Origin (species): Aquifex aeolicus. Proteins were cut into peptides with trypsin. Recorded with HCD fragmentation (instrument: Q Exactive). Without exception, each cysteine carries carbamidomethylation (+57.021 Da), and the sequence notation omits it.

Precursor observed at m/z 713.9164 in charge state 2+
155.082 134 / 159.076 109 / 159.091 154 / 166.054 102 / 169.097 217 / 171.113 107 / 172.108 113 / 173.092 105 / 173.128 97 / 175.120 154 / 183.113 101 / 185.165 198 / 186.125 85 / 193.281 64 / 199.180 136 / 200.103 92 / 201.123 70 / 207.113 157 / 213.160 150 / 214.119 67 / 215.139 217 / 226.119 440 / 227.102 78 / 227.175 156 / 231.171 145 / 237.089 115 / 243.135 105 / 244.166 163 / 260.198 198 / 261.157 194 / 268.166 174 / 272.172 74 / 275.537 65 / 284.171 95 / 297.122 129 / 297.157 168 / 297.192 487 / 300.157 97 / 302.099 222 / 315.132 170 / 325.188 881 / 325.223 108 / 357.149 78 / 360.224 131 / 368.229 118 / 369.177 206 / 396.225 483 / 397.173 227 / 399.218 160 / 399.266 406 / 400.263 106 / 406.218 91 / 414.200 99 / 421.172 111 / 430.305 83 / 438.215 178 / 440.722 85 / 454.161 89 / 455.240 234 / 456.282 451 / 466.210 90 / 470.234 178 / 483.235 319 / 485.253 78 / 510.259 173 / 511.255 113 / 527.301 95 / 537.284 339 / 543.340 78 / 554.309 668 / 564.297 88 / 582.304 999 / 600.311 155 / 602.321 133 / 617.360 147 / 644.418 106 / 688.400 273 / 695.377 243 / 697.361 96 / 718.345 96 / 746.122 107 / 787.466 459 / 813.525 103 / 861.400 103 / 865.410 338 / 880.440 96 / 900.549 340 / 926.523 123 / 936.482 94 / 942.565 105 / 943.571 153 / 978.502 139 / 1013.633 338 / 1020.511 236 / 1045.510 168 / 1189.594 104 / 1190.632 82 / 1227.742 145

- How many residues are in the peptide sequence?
  14 residues.

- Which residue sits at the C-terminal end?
  K, that is, lysine.

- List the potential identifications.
  QADVLIVAGTVVNK
Posterior probability: 0.99
Lower-ranked matches: -

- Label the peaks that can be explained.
  261.157: y_2
360.224: y_3
617.360: y_6
688.400: y_7
787.466: y_8
900.549: y_9
1013.633: y_10
1227.742: y_12
200.103: b_2
315.132: b_3
414.200: b_4
297.122: b_3-H2O
397.173: b_4-NH3
510.259: b_5-NH3
172.108: a_2

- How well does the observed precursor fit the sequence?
  m/z (calc) = 713.9168; error = -0.6 ppm.

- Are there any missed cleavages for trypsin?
  No missed cleavages.